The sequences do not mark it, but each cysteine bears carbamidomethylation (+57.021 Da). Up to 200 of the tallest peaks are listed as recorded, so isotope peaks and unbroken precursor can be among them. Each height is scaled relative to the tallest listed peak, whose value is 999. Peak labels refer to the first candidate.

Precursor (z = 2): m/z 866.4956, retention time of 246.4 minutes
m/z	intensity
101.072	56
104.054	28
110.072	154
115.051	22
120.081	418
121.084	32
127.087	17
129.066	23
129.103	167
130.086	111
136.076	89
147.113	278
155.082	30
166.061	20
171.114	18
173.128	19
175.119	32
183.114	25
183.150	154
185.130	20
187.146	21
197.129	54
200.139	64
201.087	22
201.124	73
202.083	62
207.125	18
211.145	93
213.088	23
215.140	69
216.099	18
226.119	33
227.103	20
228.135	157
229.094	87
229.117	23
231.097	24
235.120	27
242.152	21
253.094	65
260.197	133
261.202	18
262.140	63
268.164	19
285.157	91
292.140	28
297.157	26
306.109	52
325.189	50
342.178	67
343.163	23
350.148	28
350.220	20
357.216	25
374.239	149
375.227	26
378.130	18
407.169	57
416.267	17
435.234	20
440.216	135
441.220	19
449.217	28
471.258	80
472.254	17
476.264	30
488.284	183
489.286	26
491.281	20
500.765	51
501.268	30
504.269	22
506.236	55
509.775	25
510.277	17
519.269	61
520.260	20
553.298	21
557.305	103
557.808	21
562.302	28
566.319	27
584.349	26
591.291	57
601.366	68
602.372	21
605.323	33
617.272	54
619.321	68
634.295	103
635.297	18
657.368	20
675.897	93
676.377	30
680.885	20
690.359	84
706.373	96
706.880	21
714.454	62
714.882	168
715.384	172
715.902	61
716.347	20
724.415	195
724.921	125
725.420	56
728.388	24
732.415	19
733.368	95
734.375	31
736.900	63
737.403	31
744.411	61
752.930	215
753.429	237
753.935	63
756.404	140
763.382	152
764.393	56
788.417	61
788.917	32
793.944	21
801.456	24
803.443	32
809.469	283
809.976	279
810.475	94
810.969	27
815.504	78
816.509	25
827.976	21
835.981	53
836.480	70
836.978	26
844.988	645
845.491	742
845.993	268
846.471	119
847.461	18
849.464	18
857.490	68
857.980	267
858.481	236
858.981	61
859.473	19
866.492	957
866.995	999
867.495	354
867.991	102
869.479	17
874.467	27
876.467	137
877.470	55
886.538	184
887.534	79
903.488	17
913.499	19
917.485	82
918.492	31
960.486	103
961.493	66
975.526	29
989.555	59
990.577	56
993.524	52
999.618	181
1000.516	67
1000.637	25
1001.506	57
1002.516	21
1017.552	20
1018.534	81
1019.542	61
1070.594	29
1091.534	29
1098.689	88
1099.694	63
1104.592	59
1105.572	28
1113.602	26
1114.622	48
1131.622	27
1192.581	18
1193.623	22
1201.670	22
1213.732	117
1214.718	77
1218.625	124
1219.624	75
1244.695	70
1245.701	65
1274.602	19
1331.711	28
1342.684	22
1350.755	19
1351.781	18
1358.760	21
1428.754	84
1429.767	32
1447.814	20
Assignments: 147.113: y1 +K | 260.197: y2 +L | 374.239: y3 +N | 488.284: y4 +N | 601.366: y5 +L | 714.454: y6 +L | 815.504: y7 +T | 886.538: y8 +A | 999.618: y9 +L | 1098.689: y10 +V | 1213.732: y11 +D | 675.897: y12++ +H | 1447.814: y13 +P | 724.415: y13++ | 752.930: y14++ +G | 809.469: y15++ +I | 115.051: b1 +[Carbamyl]-A | 228.135: b2 +I | 285.157: b3 +G | 519.269: b5 +PH | 634.295: b6 +D | 733.368: b7 +V | 917.485: b9 +LA | 1018.534: b10 +T | 509.775: b10++ | 1131.622: b11 +L | 566.319: b11++ | 1244.695: b12 +L | 1358.760: b13 +N | 736.900: b14++ +N | 129.103: y1-H2O | 130.086: y1-NH3 | 357.216: y3-NH3 | 471.258: y4-NH3 | 584.349: y5-NH3 | 715.902: y13-NH3++ | 744.411: y14-NH3++ | 1000.516: b10-H2O | 500.765: b10-H2O++ | 1113.602: b11-H2O | 557.305: b11-H2O++ | 728.388: b14-NH3++ | 200.139: a2 | 857.490: precursor-H2O++ | 857.980: precursor-NH3++ | 866.492: precursor++ | 127.087: internal GP-CO | 155.082: internal GP | 171.114: internal IG | 185.130: internal LA | 187.146: internal TL-CO | 197.129: internal TL-H2O | 207.125: internal PH-CO | 215.140: internal TL | 229.094: internal NN | 235.120: internal PH | 253.094: internal HD | 268.164: internal IGP | 292.140: internal GPH | 342.178: internal LNN | 350.148: internal PHD | 407.169: internal GPHD | 449.217: internal PHDV | 562.302: internal PHDVL | 110.072: imm. H | 261.202: y2 M+1 | 489.286: y4 M+1 | 501.268: b10-H2O++ M+1 | 510.277: b10++ M+1 | 557.808: b11-H2O++ M+1 | 602.372: y5 M+1 | 635.297: b6 M+1 | 724.921: y13++ M+1 | 725.420: y13++ M+2 | 734.375: b7 M+1 | 737.403: b14++ M+1 | 753.429: y14++ M+1 | 753.935: y14++ M+2 | 809.976: y15++ M+1 | 810.475: y15++ M+2 | 816.509: y7 M+1 | 858.481: precursor-NH3++ M+1 | 858.981: precursor-NH3++ M+2 | 866.995: precursor++ M+1 | 867.495: precursor++ M+2 | 867.991: precursor++ M+3 | 918.492: b9 M+1 | 1019.542: b10 M+1 | 1099.694: y10 M+1 | 1245.701: b12 M+1
Sequences that fit:
  [Carbamyl]-AIGPHDVLATLLNNLK, 99%
Monoisotopic mass: 1730.9679 Da | Intensity explained: 57% | Cleavages seen: 15 of 15 | Source protein: Splicing factor 3B subunit 1 (SF3B1, O75533) | Protein's organism: Homo sapiens

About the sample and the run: Species: Homo sapiens. Recorded for this sample: material: cell line; strain: IGROV1. The digesting enzyme was trypsin. Spectra were acquired by HCD fragmentation.